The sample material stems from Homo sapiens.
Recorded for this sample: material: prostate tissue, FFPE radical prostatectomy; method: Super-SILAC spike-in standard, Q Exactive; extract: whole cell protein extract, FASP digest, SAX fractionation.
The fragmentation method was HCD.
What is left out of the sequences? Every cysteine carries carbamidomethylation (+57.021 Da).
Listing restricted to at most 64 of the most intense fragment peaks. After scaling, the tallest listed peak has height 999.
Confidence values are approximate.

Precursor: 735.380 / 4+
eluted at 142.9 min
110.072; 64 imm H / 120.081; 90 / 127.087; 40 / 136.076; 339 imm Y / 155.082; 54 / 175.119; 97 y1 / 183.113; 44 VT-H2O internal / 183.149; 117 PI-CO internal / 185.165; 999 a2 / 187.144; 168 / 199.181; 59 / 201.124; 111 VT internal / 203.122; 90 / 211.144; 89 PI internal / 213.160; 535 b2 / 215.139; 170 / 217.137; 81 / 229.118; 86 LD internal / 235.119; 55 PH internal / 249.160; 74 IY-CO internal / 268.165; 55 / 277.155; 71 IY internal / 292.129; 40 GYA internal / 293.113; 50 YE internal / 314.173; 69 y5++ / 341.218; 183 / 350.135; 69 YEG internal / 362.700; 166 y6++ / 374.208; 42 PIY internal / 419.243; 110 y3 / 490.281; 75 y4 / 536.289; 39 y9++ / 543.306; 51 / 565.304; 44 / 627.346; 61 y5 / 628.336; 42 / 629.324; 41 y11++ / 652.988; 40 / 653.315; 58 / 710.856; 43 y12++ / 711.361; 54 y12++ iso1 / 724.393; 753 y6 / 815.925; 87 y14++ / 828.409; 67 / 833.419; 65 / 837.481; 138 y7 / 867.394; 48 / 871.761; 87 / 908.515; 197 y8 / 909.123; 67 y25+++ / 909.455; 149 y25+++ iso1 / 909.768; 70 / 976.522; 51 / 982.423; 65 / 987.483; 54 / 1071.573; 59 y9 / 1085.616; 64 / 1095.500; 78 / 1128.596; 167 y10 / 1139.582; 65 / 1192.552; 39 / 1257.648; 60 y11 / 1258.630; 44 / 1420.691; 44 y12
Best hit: IVLDSGDGVTHNVPIYEGYALPHAIMR at M+1
Assignment confidence: 90%
Monoisotopic mass: 2936.4855 Da
Explained intensity: 72%
Bond coverage: 13 of 26
Residues the ladder does not order: I1-V2, L3-V13, P14-I15, I25-M26